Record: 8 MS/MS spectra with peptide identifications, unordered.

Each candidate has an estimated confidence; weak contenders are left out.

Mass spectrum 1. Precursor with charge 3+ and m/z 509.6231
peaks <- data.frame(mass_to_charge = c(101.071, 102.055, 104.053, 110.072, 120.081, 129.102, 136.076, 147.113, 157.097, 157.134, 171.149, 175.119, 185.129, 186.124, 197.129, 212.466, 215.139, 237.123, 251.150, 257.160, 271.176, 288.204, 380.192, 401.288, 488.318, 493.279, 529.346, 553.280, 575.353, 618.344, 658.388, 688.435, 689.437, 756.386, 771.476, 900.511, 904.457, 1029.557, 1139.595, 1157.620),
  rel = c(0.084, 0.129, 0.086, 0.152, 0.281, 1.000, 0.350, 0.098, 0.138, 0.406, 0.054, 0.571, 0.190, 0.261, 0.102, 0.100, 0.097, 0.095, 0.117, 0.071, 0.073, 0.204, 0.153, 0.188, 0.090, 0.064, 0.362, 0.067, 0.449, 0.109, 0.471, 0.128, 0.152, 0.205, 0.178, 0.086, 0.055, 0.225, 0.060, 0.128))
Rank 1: LAGKQEEIEQLIR
Reliability: 99%
Calculated monoisotopic mass: 1525.8464 Da | From protein: Uncharacterized protein YvzF (yvzF, C0H3R3)
Fragment annotation: 101.071: imm(Q), 102.055: imm(E), 157.134: a2, 175.119: y1, 185.129: b2, 186.124: GK internal, 257.160: KQ internal, 271.176: y2-NH3, 288.204: y2, 401.288: y3, 529.346: y4, 658.388: y5, 756.386: b7, 771.476: y6, 900.511: y7, 1029.557: y8, 1157.620: y9

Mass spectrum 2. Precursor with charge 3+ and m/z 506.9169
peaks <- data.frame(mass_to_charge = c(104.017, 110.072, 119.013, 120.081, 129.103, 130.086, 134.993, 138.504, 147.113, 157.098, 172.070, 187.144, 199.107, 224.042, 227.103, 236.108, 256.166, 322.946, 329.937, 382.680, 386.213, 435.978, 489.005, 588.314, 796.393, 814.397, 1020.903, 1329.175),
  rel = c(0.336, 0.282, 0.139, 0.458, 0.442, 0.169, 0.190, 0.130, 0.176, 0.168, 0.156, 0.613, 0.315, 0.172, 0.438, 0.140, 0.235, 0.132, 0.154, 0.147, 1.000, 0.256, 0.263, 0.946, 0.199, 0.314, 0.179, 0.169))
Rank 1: VGVMFGNPETTPGGR
Reliability: 90%
Calculated monoisotopic mass: 1517.7297 Da | From protein: Protein RecA (recA, P16971)
Fragment annotation: 120.081: imm(F), 129.103: a2, 157.098: b2, 172.070: GN internal, 199.107: TP internal, 227.103: PE internal, 256.166: b3, 386.213: y4, 588.314: y6, 796.393: y8-H2O, 814.397: y8

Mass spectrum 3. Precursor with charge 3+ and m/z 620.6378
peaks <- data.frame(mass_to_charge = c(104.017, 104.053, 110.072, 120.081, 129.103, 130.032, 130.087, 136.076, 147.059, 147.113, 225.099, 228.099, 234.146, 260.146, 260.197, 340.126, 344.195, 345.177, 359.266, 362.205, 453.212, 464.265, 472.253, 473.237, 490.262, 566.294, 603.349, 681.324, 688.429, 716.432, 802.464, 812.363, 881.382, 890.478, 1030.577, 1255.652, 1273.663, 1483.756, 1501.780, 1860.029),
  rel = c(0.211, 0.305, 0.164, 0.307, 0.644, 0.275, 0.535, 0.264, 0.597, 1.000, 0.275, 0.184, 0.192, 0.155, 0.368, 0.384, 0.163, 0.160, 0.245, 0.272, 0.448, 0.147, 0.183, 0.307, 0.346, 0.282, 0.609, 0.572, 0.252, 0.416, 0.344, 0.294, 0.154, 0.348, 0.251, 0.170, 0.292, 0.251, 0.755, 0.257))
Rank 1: SHDIIDMSAC[+71.0371]LIQQSK
Reliability: 90%
From protein: 23S rRNA (uracil-C(5))-methyltransferase RlmCD (rlmCD, O31503)
Fragment annotation: 104.053: imm(M), 110.072: imm(H), 129.103: y1-H2O, 130.087: y1-NH3, 147.113: y1, 225.099: b2, 234.146: y2, 340.126: b3, 344.195: y3-H2O, 345.177: y3-NH3, 362.205: y3, 453.212: b4, 472.253: y4-H2O, 473.237: y4-NH3, 490.262: y4, 566.294: b5, 603.349: y5, 681.324: b6, 716.432: y6, 812.363: b7, 881.382: b8-H2O, 890.478: y7

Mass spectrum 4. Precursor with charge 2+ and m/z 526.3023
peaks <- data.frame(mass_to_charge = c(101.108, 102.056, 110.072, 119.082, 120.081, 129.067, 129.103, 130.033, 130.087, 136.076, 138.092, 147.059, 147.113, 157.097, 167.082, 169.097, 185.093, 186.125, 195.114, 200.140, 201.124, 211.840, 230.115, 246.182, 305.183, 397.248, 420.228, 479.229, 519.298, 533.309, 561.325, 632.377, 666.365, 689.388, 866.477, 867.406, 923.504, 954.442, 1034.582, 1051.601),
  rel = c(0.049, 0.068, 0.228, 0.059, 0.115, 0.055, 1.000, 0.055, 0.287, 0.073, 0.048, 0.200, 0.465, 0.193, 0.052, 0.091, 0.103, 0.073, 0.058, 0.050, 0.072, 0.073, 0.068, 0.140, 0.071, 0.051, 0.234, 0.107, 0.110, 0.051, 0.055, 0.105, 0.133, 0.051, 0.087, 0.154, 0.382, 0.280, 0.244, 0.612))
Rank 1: KGSLFVC[+71.0371]VK
Reliability: 90%
From protein: UDP-N-acetylmuramoyl-L-alanyl-D-glutamate--2,6-diaminopimelate ligase (murE, Q03523)
Fragment annotation: 101.108: a1, 120.081: imm(F), 129.103: y1-H2O, 130.087: y1-NH3, 147.113: y1, 169.097: b2-NH3, 186.125: b2, 246.182: y2, 420.228: y3, 519.298: y4, 533.309: b5, 632.377: b6, 666.365: y5, 866.477: y7, 923.504: y8, 1051.601: precursor

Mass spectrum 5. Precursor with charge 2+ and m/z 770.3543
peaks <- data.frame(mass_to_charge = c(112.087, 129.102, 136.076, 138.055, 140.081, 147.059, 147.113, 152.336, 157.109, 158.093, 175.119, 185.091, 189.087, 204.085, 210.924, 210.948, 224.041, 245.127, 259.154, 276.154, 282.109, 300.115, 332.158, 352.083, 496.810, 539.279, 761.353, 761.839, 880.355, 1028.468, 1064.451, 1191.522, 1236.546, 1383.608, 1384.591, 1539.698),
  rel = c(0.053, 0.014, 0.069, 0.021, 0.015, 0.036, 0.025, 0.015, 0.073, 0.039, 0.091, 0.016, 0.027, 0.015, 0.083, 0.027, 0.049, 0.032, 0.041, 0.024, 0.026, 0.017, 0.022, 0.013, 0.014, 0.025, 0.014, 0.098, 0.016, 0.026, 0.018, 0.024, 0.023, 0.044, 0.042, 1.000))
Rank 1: RFTASYC[+71.0371]QYSSR
Reliability: 90%
From protein: scyllo-inositol 2-dehydrogenase (NADP(+)) IolU (iolU, O05265)
Fragment annotation: 112.087: imm(R-NH3), 136.076: imm(Y), 157.109: y1-H2O, 158.093: y1-NH3, 175.119: y1, 245.127: y2-NH3, 332.158: y3-NH3, 761.353: precursor-H2O^2, 761.839: precursor-NH3^2, 1028.468: b8, 1064.451: y8, 1191.522: b9, 1236.546: y10, 1383.608: y11

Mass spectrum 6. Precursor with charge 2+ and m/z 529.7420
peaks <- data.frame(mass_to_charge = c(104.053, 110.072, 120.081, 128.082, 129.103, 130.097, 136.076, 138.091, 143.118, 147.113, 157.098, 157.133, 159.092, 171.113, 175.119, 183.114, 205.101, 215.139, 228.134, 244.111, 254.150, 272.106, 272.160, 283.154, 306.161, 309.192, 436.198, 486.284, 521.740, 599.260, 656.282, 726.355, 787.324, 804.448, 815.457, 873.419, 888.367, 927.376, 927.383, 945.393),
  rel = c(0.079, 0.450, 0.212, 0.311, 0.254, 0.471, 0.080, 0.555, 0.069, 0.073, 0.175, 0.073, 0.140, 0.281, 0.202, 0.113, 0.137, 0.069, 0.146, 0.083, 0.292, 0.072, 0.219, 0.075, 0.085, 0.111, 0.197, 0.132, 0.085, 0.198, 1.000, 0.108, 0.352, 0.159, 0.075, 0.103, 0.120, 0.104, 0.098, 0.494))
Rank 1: IGTMGYSC[+71.0371]R
Reliability: 90%
From protein: (S)-ureidoglycine--glyoxylate transaminase (pucG, O32148)
Fragment annotation: 104.053: imm(M), 136.076: imm(Y), 143.118: a2, 171.113: b2, 175.119: y1, 254.150: b3-H2O, 272.160: b3, 436.198: y3, 599.260: y4, 656.282: y5, 787.324: y6, 888.367: y7, 927.383: y8-H2O, 945.393: y8

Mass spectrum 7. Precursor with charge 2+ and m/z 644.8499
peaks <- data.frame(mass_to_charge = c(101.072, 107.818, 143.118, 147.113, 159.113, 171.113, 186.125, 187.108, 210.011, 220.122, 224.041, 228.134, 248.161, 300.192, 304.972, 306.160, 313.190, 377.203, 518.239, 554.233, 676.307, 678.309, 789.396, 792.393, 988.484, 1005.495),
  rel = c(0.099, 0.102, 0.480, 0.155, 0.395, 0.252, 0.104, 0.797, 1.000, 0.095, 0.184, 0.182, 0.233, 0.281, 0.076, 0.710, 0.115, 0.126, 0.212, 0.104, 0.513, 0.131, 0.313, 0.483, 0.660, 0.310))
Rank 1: GLINVC[+71.0371]QIETK
Reliability: 90%
From protein: Uncharacterized protein YgxA (ygxA, Q04385)
Fragment annotation: 101.072: imm(Q), 143.118: a2, 147.113: y1, 171.113: b2, 248.161: y2, 377.203: y3, 792.393: y6, 988.484: y8-NH3, 1005.495: y8

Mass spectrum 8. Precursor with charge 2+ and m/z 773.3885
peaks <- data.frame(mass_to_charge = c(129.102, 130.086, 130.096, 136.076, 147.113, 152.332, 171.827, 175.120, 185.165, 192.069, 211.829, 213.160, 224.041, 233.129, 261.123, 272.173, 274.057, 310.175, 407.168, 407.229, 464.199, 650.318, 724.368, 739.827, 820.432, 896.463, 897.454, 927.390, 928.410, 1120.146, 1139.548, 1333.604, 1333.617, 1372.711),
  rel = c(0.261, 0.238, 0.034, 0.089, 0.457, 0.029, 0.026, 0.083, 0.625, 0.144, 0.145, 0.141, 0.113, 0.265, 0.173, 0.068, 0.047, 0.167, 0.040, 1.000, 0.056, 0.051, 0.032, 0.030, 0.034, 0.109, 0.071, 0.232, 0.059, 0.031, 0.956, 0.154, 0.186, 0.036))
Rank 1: VLPWREDQDPYK
Reliability: 90%
Calculated monoisotopic mass: 1544.7623 Da | From protein: Adenine DNA glycosylase (mutY, O31584)
Fragment annotation: 129.102: y1-H2O, 130.086: y1-NH3, 136.076: imm(Y), 147.113: y1, 185.165: a2, 213.160: b2, 233.129: PY-CO internal, 261.123: PY internal, 310.175: y2, 407.229: y3, 650.318: y5, 896.463: b7, 1139.548: b9, 1333.617: y10

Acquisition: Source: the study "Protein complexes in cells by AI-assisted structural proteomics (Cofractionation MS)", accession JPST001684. This one is from Bacillus subtilis subsp. subtilis str. 168. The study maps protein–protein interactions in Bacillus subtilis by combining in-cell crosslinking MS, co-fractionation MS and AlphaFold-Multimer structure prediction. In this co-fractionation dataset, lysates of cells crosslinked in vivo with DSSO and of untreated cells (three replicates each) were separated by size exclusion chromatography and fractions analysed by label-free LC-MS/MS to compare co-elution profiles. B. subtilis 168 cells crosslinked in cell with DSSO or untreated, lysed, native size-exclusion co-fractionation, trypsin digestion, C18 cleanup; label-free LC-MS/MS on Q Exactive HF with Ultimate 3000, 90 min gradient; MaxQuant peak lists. For digestion, trypsin was used.